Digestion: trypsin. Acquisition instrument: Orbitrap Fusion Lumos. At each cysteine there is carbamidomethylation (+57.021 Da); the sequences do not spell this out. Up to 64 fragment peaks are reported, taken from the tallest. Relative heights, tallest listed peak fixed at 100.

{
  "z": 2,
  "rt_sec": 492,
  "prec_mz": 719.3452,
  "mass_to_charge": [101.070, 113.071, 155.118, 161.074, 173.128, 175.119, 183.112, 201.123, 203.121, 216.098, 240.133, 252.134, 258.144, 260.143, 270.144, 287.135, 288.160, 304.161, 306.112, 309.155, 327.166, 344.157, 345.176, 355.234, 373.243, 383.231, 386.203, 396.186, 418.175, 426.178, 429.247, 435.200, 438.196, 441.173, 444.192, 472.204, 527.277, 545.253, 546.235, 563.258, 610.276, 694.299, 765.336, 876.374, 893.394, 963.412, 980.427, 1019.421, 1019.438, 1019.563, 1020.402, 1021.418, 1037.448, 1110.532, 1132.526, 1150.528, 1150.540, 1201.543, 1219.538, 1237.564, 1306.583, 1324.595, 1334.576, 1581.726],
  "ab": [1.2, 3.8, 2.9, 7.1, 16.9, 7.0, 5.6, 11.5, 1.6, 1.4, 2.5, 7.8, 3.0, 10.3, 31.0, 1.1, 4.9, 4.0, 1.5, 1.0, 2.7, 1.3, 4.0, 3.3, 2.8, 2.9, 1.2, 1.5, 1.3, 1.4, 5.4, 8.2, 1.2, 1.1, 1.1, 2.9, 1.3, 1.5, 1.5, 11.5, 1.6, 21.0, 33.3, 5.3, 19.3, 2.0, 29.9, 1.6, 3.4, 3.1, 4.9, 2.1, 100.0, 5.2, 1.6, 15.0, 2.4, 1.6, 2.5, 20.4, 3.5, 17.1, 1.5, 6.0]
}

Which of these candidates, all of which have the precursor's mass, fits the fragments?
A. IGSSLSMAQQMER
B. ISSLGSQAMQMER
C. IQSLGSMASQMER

B, peptide ISSLGSQAMQMER.

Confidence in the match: secure
Peak annotations: 101.070 (imm(Q)); 173.128 (a2+); 175.119 (y1+); 183.112 (b2-H2O+); 201.123 (b2+); 216.098 (internal SQ); 240.133 (internal SLG-H2O); 258.144 (internal SLG); 270.144 (b3-H2O+); 287.135 (y2-NH3+); 304.161 (y2+); 344.157 (internal GSQA); 345.176 (internal SSLG); 383.231 (b4-H2O+); 386.203 (internal LGSQ); 418.175 (y3-NH3+); 435.200 (y3+); 438.196 (y7-H2O++); 527.277 (b6-H2O+); 545.253 (y4-H2O+); 546.235 (y4-NH3+); 563.258 (y4+); 610.276 (y11-H2O++); 694.299 (y5+); 765.336 (y6+); 876.374 (y7-NH3+); 893.394 (y7+); 980.427 (y8+); 1019.438 (y9-H2O+); 1037.448 (y9+); 1132.526 (y10-H2O+); 1150.540 (y10+); 1237.564 (y11+); 1306.583 (y12-H2O+); 1324.595 (y12+)